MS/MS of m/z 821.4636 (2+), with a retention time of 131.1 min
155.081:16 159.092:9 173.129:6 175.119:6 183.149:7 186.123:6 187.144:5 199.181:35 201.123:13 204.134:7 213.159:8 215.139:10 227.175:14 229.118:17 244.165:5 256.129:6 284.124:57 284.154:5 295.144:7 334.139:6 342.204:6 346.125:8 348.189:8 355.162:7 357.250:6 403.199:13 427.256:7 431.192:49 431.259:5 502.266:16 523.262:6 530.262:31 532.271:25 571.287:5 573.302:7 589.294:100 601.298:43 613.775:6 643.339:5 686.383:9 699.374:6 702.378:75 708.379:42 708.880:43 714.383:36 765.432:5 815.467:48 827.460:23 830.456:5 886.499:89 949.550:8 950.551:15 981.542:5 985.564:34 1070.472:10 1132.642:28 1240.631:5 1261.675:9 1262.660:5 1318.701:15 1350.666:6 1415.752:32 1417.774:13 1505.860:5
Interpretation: ILPGEFVAIIGPSGSGK
P(correct): 99%
Modified residues: none | Chemical formula: C76H124N18O22 | Theoretical neutral mass: 1640.9138 Da | Mass error: -0.7 ppm | Matched intensity: 72% | Cleavages seen: 12 of 16 | Protein match: ABC transporter (HlyB subfamily) (abcT5, O67184) | Residues: 356-372 | Organism: Aquifex aeolicus | Order taken from the database: P12-S13, G14-S15, G16-K17
Explained peaks:
155.081 16 int PG
159.092 9 ?
173.129 6 ?
175.119 6 ?
183.149 7 ?
186.123 6 y2-H2O
187.144 5 ?
199.181 35 a2
201.123 13 ?
204.134 7 y2
213.159 8 ?
215.139 10 ?
227.175 14 b2
229.118 17 ?
244.165 5 ?
256.129 6 ?
284.124 57 int PGE
284.154 5 ?
295.144 7 ?
334.139 6 int GEF
342.204 6 ?
346.125 8 ?
348.189 8 y4
355.162 7 ?
357.250 6 ?
403.199 13 ?
427.256 7 ?
431.192 49 int PGEF
431.259 5 ?
502.266 16 ?
523.262 6 ?
530.262 31 int PGEFV
532.271 25 y6
571.287 5 y7-H2O
573.302 7 ?
589.294 100 y7
601.298 43 int PGEFVA
613.775 6 ?
643.339 5 ?
686.383 9 ?
699.374 6 y15-H2O++
702.378 75 y8
708.379 42 y15++
708.880 43 y15++ 13C
714.383 36 ?
765.432 5 ?
815.467 48 y9
827.460 23 b8
830.456 5 ?
886.499 89 y10
949.550 8 ?
950.551 15 ?
981.542 5 ?
985.564 34 y11
1070.472 10 ?
1132.642 28 y12
1240.631 5 ?
1261.675 9 y13
1262.660 5 ?
1318.701 15 y14
1350.666 6 ?
1415.752 32 y15
1417.774 13 ?
1505.860 5 ?

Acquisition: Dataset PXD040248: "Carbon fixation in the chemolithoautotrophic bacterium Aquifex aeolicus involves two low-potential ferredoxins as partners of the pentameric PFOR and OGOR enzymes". Sampled organism(s): Aquifex aeolicus. Sample details: strain: VF5; material: cells; medium: SME mineral medium with thiosulfate under H2/CO2; time: late exponential phase; extract: total protein extract (5% SDS), S-Trap digestion. Digest: trypsin. Acquisition: HCD on Q Exactive.